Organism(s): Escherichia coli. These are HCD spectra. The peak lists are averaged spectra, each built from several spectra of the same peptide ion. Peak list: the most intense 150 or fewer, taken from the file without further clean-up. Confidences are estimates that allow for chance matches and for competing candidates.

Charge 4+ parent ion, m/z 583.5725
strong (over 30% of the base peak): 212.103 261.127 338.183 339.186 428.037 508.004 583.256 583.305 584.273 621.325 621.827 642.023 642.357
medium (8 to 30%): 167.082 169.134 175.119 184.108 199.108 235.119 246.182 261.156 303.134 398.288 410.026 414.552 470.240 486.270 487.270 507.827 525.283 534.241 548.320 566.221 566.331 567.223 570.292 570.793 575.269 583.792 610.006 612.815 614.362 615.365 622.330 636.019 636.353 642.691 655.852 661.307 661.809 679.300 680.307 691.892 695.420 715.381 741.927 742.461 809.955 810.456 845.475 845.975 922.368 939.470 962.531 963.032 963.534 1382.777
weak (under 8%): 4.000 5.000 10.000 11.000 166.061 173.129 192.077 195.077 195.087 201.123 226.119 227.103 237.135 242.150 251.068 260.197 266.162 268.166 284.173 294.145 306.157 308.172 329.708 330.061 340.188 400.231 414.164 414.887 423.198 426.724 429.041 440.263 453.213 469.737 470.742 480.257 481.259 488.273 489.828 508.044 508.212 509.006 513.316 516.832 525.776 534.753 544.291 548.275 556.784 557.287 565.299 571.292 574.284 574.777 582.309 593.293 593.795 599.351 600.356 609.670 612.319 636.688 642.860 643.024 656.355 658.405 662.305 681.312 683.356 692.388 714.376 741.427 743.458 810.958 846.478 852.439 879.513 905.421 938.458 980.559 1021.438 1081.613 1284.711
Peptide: PNPVPHAHVVTTTTHKTLAGPR
How sure: 99%
Share of listed intensity explained: 26%
Backbone bonds with an ion: 15 of 21
Species: Escherichia coli
Stretches of unproven order: P1-N2, P3-V4, V10-T12, A19-P21
Ions assigned: 175.12 is y1, 184.11 is a2, 195.08 is b2-NH3, 212.10 is b2, 226.12 is AGP internal, 242.15 is LAG internal, 306.16 is PHA internal, 308.17 is AHV internal, 400.23 is y4, 440.26 is y8^2, 513.32 is y5, 609.67 is y17^3, 614.36 is y6, 615.37 is y6 M+1, 642.02 is y18^3, 642.36 is y18^3 M+1, 642.69 is y18^3 M+2, 643.02 is y18^3 M+3, 691.89 is y13^2, 692.39 is y13^2 M+1, 741.43 is y14^2, 741.93 is y14^2 M+1, 742.46 is y7, 743.46 is y7 M+1, 809.96 is y15^2, 810.46 is y15^2 M+1, 810.96 is y15^2 M+2, 845.48 is y16^2, 845.98 is y16^2 M+1, 846.48 is y16^2 M+2, 879.51 is y8, 962.53 is y18^2, 963.03 is y18^2 M+1, 963.53 is y18^2 M+2, 980.56 is y9, 1081.61 is y10, 1382.78 is y13